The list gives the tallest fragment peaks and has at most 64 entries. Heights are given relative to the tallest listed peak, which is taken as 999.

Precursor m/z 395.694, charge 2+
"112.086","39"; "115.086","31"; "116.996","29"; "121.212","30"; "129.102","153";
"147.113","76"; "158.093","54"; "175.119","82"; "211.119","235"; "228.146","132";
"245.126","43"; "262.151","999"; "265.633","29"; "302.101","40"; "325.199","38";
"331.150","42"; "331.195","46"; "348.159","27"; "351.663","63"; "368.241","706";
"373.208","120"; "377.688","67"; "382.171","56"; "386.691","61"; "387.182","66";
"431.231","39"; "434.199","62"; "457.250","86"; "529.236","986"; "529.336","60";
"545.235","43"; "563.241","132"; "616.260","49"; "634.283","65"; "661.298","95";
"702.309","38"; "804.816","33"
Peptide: AREGDSR
Conf.: 98%
Theoretical neutral mass: 789.3729 Da
Backbone bonds with an ion: 4 of 6
Protein's organism: Akkermansia muciniphila
Neutral mass: 789.373 Da
What each peak is:
- 175.119: y1
- 262.151: y2
- 434.199: y4
- 563.241: y5
- 228.146: b2
- 529.236: b5
- 158.093: y1-NH3
- 245.126: y2-NH3
- 545.235: y5-H2O
- 702.309: y6-NH3
- 351.663: y6-NH3 2+
- 211.119: b2-NH3
- 386.691: precursor-H2O 2+
- 387.182: precursor-NH3 2+
- 112.086: R-NH3 immonium

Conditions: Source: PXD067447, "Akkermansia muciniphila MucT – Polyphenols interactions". The material is from Akkermansia muciniphila ATCC BAA-835. Conditions of this sample: strain: MucT (ATCC BAA-835); material: cells; medium: basal medium; treatment: vehicle control; time: 12 h. The enzyme used for digestion was trypsin. Data were collected with HCD fragmentation on Orbitrap Exploris 480.